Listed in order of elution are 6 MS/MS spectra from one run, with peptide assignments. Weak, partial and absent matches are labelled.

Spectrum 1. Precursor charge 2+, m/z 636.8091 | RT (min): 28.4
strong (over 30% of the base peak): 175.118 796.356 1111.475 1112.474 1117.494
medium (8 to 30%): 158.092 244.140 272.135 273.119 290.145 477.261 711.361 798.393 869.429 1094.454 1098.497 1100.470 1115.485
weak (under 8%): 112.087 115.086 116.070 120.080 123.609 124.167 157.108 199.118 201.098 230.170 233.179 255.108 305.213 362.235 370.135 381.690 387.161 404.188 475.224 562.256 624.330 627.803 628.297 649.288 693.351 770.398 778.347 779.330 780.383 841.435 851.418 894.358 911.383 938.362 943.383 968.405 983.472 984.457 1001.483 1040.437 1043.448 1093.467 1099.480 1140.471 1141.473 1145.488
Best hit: [TMTpro]-GDFSSANN[Deamidated]R
Posterior probability: 0.99
Also possible: none found
Peak identities: R-NH3 immonium = 112.09, F immonium = 120.08, y1-H2O = 157.11, y1-NH3 = 158.09, y1 = 175.12, y2-H2O = 272.14, y2-NH3 = 273.12, y2 = 290.15, intact tag = 305.21, b1 = 362.24, y3-NH3 = 387.16, y3 = 404.19, y4 = 475.22, b2 = 477.26, y5 = 562.26, b3 = 624.33, p-H2O++ = 627.80, p-NH3++ = 628.30, y6 = 649.29, b4-H2O = 693.35, b4 = 711.36, a5 = 770.40, y7-H2O = 778.35, y7-NH3 = 779.33, b5-H2O = 780.38, y7 = 796.36, b5 = 798.39, a6 = 841.44, b6-H2O = 851.42, b6 = 869.43, y8-NH3 = 894.36, y8 = 911.38, b7 = 983.47, b8 = 1098.50

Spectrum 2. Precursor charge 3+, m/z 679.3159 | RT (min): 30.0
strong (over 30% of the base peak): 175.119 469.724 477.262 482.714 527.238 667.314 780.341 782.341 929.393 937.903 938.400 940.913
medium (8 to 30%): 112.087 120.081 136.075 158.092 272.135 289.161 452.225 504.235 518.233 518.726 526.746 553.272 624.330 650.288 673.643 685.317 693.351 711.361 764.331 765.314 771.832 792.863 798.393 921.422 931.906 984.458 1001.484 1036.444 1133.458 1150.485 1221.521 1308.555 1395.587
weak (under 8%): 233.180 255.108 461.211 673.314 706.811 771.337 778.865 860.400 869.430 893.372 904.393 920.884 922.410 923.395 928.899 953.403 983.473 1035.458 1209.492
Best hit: [TMTpro]-GDFSSAN[Deamidated]NRDNTYNR
Posterior probability: 0.50
Also possible: [TMTpro]-GDFSSANN[Deamidated]RDNTYNR (confidence 0.50)
Peak identities for the first candidate: R-NH3 immonium = 112.09, F immonium = 120.08, Y immonium = 136.08, y1-NH3 = 158.09, y1 = 175.12, y2-NH3 = 272.14, y2 = 289.16, y3 = 452.23, y7-NH3++ = 461.21, y7++ = 469.72, b2 = 477.26, y8-NH3++ = 518.23, y8++ = 526.75, y4 = 553.27, b3 = 624.33, y5-NH3 = 650.29, y5 = 667.31, p-H2O+++ = 673.31, p-NH3+++ = 673.64, b10++ = 685.32, b4-H2O = 693.35, y12++ = 706.81, b4 = 711.36, y6-H2O = 764.33, y6-NH3 = 765.31, y13-H2O++ = 771.34, y13-NH3++ = 771.83, y13++ = 780.34, y6 = 782.34, b12++ = 792.86, b5 = 798.39, b6 = 869.43, y7-NH3 = 921.42, b14-H2O++ = 922.41, b7 = 984.46, y8-NH3 = 1035.46, y9-NH3 = 1150.49, y10-NH3 = 1221.52, y11-NH3 = 1308.56, y12-NH3 = 1395.59

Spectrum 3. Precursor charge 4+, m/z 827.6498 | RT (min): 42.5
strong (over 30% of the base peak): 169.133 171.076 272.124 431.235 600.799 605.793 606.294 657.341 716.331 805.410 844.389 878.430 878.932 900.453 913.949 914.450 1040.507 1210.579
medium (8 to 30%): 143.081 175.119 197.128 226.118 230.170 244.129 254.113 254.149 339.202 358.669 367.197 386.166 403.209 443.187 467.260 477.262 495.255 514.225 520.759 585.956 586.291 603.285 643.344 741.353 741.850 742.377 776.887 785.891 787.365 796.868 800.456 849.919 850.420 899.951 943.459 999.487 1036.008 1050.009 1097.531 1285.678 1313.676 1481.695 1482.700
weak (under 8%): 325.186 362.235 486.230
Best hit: [TMTpro]-GDRGDP[Oxidation]GPAGLP[Oxidation]GSQGAP[Oxidation]GTP[Oxidation]GPVGAP[Oxidation]GDAGQR
Posterior probability: 0.65
Also possible: none found
Peak identities: int P[Oxidation]G-CO = 143.08, int PV-CO = 169.13, int P[Oxidation]G = 171.08, y1 = 175.12, int PV = 197.13, int GPA = 226.12, int P[Oxidation]GT-H2O = 254.11, int GPV = 254.15, int P[Oxidation]GT = 272.12, int PVGA = 325.19, int PAGL = 339.20, y7++ = 358.67, b1 = 362.24, int P[Oxidation]GPV = 367.20, int P[Oxidation]GSQ = 386.17, b5++ = 403.21, y4 = 431.24, int P[Oxidation]GSQG = 443.19, b2 = 477.26, int P[Oxidation]GPVGA = 495.26, int P[Oxidation]GSQGA = 514.23, y11++ = 520.76, b10++ = 600.80, y6 = 603.29, y13++ = 605.79, y13++ M+1 = 606.29, b11++ = 657.34, y7 = 716.33, y16++ = 741.35, y16++ M+1 = 741.85, b13++ = 742.38, b14-H2O++ = 776.89, b14++ = 785.89, y8 = 787.37, y18-NH3++ = 796.87, b5 = 805.41, y9 = 844.39, b15++ = 849.92, b15++ M+1 = 850.42, b16++ = 878.43, b16++ M+1 = 878.93, b6-H2O = 900.45, b17++ = 913.95, b17++ M+1 = 914.45, y10 = 943.46, y11 = 1040.51, y12 = 1097.53, y13 = 1210.58, a11 = 1285.68, b11 = 1313.68, y16 = 1481.70, y16 M+1 = 1482.70

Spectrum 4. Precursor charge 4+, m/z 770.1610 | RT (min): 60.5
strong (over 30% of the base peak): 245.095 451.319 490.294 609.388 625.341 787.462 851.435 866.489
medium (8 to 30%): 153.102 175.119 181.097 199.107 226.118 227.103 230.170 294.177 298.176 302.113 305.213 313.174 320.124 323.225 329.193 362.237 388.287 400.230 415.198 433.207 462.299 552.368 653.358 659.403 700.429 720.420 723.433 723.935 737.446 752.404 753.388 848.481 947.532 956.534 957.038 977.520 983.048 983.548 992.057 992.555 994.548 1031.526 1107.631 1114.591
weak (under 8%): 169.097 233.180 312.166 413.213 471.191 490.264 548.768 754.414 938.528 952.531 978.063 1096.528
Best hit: [TMTpro]-GQPLSP[Oxidation]EK[TMTpro]YVTSAPM[Oxidation]PEPQAPGR
Posterior probability: 0.25
Also possible: [TMTpro]-GQPLSPEK[TMTpro]YVTSAP[Oxidation]M[Oxidation]PEPQAPGR (confidence 0.15)
Peak identities for the first candidate: y1 = 175.12, int APG = 226.12, int PLS = 298.18, intact tag = 305.21, y3-NH3 = 312.17, y6++ = 313.17, y3 = 329.19, b1 = 362.24, y4 = 400.23, a2 = 462.30, int PM[Oxidation]PE = 471.19, b2 = 490.29, y6 = 625.34, b4 = 700.43, b5 = 787.46, y8 = 851.44, b12-H2O++ = 947.53, b12++ = 956.53, b12++ M+1 = 957.04, b13-H2O++ = 983.05, b13-NH3++ = 983.55, b13++ = 992.06, y10-CH4SO = 1031.53

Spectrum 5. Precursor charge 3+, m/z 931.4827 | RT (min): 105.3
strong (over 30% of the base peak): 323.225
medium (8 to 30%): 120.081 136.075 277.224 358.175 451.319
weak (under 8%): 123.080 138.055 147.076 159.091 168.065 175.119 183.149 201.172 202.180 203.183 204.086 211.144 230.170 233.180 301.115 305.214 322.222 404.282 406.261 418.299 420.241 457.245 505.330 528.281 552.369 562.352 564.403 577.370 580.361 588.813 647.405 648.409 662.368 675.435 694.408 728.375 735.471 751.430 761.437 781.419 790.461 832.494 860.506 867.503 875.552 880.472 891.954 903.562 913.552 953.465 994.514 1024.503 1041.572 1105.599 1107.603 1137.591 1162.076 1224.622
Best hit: [TMTpro]-EFLGENISNFLSLAGN[Deamidated]TYQLTR
Posterior probability: 0.95
Also possible: none found
Peak identities: F immonium = 120.08, Y immonium = 136.08, y1 = 175.12, intact tag = 305.21, a1 = 406.26, b3 = 694.41, b4 = 751.43, y6 = 781.42, b5 = 880.47, y8 = 953.47, b6 = 994.51, y9 = 1024.50, b7 = 1107.60, y10 = 1137.59, y11 = 1224.62

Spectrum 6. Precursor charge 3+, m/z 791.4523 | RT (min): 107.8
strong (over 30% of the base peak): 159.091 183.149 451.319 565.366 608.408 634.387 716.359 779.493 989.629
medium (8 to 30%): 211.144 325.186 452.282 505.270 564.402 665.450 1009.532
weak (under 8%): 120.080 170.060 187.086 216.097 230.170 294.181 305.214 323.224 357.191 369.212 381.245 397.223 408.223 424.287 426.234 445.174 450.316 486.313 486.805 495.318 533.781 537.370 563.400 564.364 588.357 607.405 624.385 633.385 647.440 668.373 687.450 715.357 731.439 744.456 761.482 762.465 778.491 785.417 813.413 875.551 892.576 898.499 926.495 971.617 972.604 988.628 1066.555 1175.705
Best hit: [TMTpro]-FIC[Trioxidation]PLTGLWPINTLK[TMTpro]
Posterior probability: 0.90
Also possible: none found
Peak identities: F immonium = 120.08, W immonium = 159.09, int PL-CO = 183.15, int PL = 211.14, int NT = 216.10, intact tag = 305.21, int PIN = 325.19, int GLW = 357.19, int PLTG = 369.21, y4-H2O++ = 381.25, int LWP = 397.22, a1 = 424.29, int PINT = 426.23, y1 = 451.32, b1 = 452.28, y6-H2O++ = 486.31, y6-NH3++ = 486.81, y6++ = 495.32, a2 = 537.37, y2 = 564.40, b2 = 565.37, y7++ = 588.36, y3-H2O = 647.44, y3 = 665.45, int PLTGLW = 668.37, b3 = 716.36, y4-H2O = 761.48, y4-NH3 = 762.47, y4 = 779.49, a4 = 785.42, b4 = 813.41, y5-NH3 = 875.55, y5 = 892.58, a5 = 898.50, b5 = 926.50, y6-H2O = 971.62, y6-NH3 = 972.60, y6 = 989.63, b6-H2O = 1009.53, b7-H2O = 1066.56, y7 = 1175.71

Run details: The material is from Homo sapiens. Peptides were generated by digestion with trypsin. For these measurements the instrument was Orbitrap Exploris 480 and fragmentation was done by HCD.